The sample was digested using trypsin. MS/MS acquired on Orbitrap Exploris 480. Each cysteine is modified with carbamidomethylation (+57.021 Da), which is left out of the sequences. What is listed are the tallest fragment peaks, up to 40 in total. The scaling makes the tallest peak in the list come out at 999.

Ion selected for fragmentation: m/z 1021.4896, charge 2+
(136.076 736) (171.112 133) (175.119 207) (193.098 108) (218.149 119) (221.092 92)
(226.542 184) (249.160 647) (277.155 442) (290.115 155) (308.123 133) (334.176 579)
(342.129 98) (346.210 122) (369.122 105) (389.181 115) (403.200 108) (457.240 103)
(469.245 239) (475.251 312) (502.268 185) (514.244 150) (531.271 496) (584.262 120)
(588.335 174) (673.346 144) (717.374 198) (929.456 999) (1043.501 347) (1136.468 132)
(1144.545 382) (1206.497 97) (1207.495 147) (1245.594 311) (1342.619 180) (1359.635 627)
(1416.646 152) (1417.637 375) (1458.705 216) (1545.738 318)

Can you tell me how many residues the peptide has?
Length: 18 residues.

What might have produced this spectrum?
1) YLGYSVNTTNPDEIEQAK | confident

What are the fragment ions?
{"218.149": "y(2)", "346.210": "y(3)", "475.251": "y(4)", "588.335": "y(5)", "717.374": "y(6)", "929.456": "y(8)", "1043.501": "y(9)", "1144.545": "y(10)", "1245.594": "y(11)", "1359.635": "y(12)", "1458.705": "y(13)", "1545.738": "y(14)", "277.155": "b(2)", "334.176": "b(3)", "457.240": "y(4)-H2O", "1342.619": "y(12)-NH3", "249.160": "a(2)", "171.112": "int LG", "193.098": "int GY-CO", "221.092": "int GY", "290.115": "int GYS-H2O", "308.123": "int GYS", "342.129": "int PDE", "136.076": "immonium Y"}

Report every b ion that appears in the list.
b2 and b3.

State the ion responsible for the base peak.
Peak at m/z 929.456, assigned y(8): the last 8 residues (PDEIEQAK), charge 1+.

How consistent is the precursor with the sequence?
Calculated m/z 1021.4893 implies an error of +0.3 ppm.